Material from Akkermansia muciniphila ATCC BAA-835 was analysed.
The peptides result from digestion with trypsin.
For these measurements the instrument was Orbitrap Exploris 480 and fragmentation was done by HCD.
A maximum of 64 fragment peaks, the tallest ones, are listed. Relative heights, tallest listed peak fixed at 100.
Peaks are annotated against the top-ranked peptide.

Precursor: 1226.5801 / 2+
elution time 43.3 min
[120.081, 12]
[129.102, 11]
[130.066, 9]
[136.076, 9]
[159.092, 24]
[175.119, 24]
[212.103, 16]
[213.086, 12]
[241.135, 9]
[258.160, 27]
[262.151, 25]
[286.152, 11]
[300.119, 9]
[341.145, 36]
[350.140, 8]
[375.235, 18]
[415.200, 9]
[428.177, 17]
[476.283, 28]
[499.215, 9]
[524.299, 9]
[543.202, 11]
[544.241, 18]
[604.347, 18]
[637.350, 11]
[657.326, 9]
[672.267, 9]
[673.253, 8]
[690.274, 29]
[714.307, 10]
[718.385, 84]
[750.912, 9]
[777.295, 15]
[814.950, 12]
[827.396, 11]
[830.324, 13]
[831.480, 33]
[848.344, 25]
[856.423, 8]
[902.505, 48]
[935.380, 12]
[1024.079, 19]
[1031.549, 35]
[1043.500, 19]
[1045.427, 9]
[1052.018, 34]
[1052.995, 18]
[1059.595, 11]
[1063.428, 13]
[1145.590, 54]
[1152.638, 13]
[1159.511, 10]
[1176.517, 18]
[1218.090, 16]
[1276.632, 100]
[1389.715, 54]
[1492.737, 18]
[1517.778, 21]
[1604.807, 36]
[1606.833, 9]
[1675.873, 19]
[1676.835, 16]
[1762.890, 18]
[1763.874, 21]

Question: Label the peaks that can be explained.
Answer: 120.081 is imm. F; 175.119 is y1; 212.103 is internal PN; 213.086 is internal DP; 262.151 is y2; 300.119 is internal SDP; 341.145 is internal PNE; 350.140 is b3; 375.235 is y3; 428.177 is internal PNES; 476.283 is y4; 499.215 is internal PNESA; 604.347 is y5; 672.267 is b6-18; 673.253 is b6-17; 690.274 is b6; 718.385 is y6; 830.324 is b8-18; 848.344 is b8; 902.505 is y8; 935.380 is b9; 1031.549 is y9; 1043.500 is y19-17(2+); 1045.427 is b10-18; 1052.018 is y19(2+); 1063.428 is b10; 1145.590 is y10; 1176.517 is b11; 1276.632 is y11; 1389.715 is y12; 1517.778 is y13; 1604.807 is y14; 1762.890 is y16

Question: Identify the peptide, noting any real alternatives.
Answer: FSDPNESASQIMNEAINQTLSR
Certainty: 0.99

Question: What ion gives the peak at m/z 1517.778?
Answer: The ion y13 accounts for m/z 1517.778: the last 13 residues (QIMNEAINQTLSR), charge 1+.

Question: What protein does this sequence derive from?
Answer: Multifunctional fusion protein (secD, B2UL50), residues 702 to 723.

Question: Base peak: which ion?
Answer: For m/z 1276.632, the assignment is y11: the last 11 residues (MNEAINQTLSR), charge 1+.

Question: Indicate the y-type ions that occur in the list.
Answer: y1, y2, y3, y4, y5, y6, y8, y9, y10, y11, y12, y13, y14, y16 and y19.